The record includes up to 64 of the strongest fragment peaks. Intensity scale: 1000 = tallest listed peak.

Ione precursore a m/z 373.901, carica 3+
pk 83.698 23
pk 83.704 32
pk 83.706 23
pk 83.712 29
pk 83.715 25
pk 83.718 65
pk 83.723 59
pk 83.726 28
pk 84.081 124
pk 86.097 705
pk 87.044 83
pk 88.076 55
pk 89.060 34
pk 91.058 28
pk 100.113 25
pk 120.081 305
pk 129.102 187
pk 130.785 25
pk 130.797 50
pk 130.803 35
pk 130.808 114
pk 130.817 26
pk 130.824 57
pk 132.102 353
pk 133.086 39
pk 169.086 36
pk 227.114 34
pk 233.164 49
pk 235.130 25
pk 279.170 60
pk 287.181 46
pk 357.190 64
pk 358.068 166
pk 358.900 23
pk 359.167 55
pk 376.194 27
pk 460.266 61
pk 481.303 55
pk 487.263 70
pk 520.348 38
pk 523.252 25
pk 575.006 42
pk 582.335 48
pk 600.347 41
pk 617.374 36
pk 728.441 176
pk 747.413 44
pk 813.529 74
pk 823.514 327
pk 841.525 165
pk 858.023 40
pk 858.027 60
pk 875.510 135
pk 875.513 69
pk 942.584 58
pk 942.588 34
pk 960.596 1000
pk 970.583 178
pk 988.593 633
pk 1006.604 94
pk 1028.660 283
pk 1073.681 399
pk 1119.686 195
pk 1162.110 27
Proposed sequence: SRDKLKLFL (prob. 0.99)
PTMs: none
Molecular formula: C52H90N14O13
Calculated mass: 1118.6812 Da
Protein match: Bromodomain adjacent to zinc finger domain protein 1A (BAZ1A, Q9NRL2)
Residues: 220-228
Species: Homo sapiens
Marked peaks:
pk 83.698 23 unassigned
pk 83.704 32 unassigned
pk 83.706 23 unassigned
pk 83.712 29 unassigned
pk 83.715 25 unassigned
pk 83.718 65 unassigned
pk 83.723 59 unassigned
pk 83.726 28 unassigned
pk 84.081 124 imm. K-NH3
pk 86.097 705 imm. L/I
pk 87.044 83 unassigned
pk 88.076 55 unassigned
pk 89.060 34 unassigned
pk 91.058 28 unassigned
pk 100.113 25 unassigned
pk 120.081 305 imm. F
pk 129.102 187 unassigned
pk 130.785 25 unassigned
pk 130.797 50 unassigned
pk 130.803 35 unassigned
pk 130.808 114 unassigned
pk 130.817 26 unassigned
pk 130.824 57 unassigned
pk 132.102 353 y1
pk 133.086 39 unassigned
pk 169.086 36 unassigned
pk 227.114 34 b2-NH3
pk 233.164 49 unassigned
pk 235.130 25 b4-H2O^2
pk 279.170 60 y2
pk 287.181 46 unassigned
pk 357.190 64 unassigned
pk 358.068 166 unassigned
pk 358.900 23 unassigned
pk 359.167 55 b3
pk 376.194 27 unassigned
pk 460.266 61 unassigned
pk 481.303 55 unassigned
pk 487.263 70 b4
pk 520.348 38 y4
pk 523.252 25 unassigned
pk 575.006 42 unassigned
pk 582.335 48 b5-H2O
pk 600.347 41 b5
pk 617.374 36 unassigned
pk 728.441 176 b6
pk 747.413 44 unassigned
pk 813.529 74 a7
pk 823.514 327 b7-H2O
pk 841.525 165 b7
pk 858.023 40 unassigned
pk 858.027 60 unassigned
pk 875.510 135 unassigned
pk 875.513 69 unassigned
pk 942.584 58 unassigned
pk 942.588 34 unassigned
pk 960.596 1000 a8
pk 970.583 178 b8-H2O
pk 988.593 633 b8
pk 1006.604 94 unassigned
pk 1028.660 283 unassigned
pk 1073.681 399 unassigned
pk 1119.686 195 precursor
pk 1162.110 27 unassigned

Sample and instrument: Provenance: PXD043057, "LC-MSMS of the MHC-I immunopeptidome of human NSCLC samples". Source species: Homo sapiens. Sample conditions: material: lung tumor tissue; clinical group: non-small cell lung carcinoma; extract: MHC class I immunoprecipitation (W6/32), eluted peptides. The peptides were measured without protease digestion. Acquisition instrument: orbitrap.